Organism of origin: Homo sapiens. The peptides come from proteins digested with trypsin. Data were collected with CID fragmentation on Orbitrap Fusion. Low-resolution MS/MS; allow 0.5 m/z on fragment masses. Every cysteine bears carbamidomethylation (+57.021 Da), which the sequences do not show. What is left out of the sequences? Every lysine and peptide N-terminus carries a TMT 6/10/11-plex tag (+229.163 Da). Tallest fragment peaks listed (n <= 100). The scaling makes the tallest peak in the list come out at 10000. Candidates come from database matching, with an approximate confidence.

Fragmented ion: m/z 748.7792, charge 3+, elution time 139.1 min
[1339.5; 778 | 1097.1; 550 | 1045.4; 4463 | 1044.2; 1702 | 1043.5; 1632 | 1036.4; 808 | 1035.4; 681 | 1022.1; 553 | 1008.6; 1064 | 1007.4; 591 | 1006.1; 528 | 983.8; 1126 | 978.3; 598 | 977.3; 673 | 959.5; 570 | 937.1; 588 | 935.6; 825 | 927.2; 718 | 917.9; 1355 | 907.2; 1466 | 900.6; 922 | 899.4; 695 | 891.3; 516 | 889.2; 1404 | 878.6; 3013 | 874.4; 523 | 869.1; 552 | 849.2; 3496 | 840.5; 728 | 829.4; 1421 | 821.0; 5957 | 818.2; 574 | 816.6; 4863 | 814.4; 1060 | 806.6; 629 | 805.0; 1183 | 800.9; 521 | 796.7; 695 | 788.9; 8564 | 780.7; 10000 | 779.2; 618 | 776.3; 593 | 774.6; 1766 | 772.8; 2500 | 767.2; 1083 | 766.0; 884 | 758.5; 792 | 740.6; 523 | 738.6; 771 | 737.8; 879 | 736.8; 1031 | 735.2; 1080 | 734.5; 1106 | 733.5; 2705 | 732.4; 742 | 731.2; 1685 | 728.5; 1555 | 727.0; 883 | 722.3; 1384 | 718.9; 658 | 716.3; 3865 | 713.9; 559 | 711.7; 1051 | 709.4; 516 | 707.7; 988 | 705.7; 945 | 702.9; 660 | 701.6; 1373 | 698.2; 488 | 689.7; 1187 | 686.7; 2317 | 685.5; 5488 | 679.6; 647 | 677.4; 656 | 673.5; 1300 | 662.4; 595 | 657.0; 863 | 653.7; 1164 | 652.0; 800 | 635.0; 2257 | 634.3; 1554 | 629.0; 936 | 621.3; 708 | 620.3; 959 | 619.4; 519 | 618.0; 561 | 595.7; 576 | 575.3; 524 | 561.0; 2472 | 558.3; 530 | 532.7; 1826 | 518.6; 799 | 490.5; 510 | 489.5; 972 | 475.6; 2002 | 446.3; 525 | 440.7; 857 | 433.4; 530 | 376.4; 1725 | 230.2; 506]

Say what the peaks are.
376.4 (y1 +K); 475.6 (y2 +V); 685.5 (y4 +PI); 814.4 (y5 +E); 489.5 (y6^2+ +Y); 440.7 (b3^2+ +YKE); 532.7 (b5^2+ +AI); 561.0 (b6^2+ +G); 716.3 (b8^2+ +FY); 780.7 (b9^2+ +E); 829.4 (b10^2+ +P); 796.7 (y5-H2O); 733.5 (b2-NH3); 734.5 (b2-NH3 isotope)

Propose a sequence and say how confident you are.
YKEAIGFYEPIVK, 0.99

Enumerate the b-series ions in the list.
b3, b5, b6, b8, b9 and b10.